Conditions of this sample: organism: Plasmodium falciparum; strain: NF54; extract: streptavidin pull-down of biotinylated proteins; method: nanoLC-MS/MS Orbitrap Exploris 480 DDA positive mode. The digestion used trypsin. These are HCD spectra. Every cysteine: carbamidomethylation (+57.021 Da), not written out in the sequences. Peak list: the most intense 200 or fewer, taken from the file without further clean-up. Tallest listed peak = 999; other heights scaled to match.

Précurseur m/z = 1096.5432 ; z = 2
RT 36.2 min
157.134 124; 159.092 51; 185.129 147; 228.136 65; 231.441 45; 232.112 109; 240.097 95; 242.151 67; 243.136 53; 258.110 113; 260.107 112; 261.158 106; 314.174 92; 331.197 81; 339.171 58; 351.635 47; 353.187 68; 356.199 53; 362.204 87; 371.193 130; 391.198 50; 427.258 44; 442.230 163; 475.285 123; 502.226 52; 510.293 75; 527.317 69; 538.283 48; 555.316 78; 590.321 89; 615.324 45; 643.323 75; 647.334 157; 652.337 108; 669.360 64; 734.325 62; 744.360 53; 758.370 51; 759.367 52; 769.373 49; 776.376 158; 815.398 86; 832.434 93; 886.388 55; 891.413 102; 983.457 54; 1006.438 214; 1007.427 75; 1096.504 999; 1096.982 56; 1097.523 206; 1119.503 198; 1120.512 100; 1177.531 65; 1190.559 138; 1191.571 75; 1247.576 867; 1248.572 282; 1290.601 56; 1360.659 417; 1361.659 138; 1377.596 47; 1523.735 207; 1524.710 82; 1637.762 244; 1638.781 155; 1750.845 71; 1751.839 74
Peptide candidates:
1. ALEQLNYLGALDDEGDLTNK	99%
Modifications: none; Elemental formula: C94H150N24O36; Theoretical neutral mass: 2191.0645 Da; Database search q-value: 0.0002; Measured neutral mass: 2191.072 Da
Fragment assignments: y2 +NK at 261.158, y3 +T at 362.204, y4 +L at 475.285, y5 +D at 590.321, y6 +G at 647.334, y7 +E at 776.376, y8 +D at 891.413, y9 +D at 1006.438, y10 +L at 1119.503, y11 +A at 1190.559, y12 +G at 1247.576, y13 +L at 1360.659, y14 +Y at 1523.735, y15 +N at 1637.762, y16 +L at 1750.845, b2 +AL at 185.129, b3 +E at 314.174, b4 +Q at 442.230, b5 +L at 555.316, b6 +N at 669.360, b7 +Y at 832.434, y7-18 at 758.370, y7-17 at 759.367, b5-17 at 538.283, b6-17 at 652.337, b7-17 at 815.398, a2 at 157.134, a5 at 527.317, int LN at 228.136, int EQ-18 at 240.097, int QL at 242.151, int LE at 243.136, int EQ at 258.110, int LEQ at 371.193, int LNY at 391.198, y10 isotope at 1120.512, y11 isotope at 1191.571, y12 isotope at 1248.572, y13 isotope at 1361.659, y16 isotope at 1751.839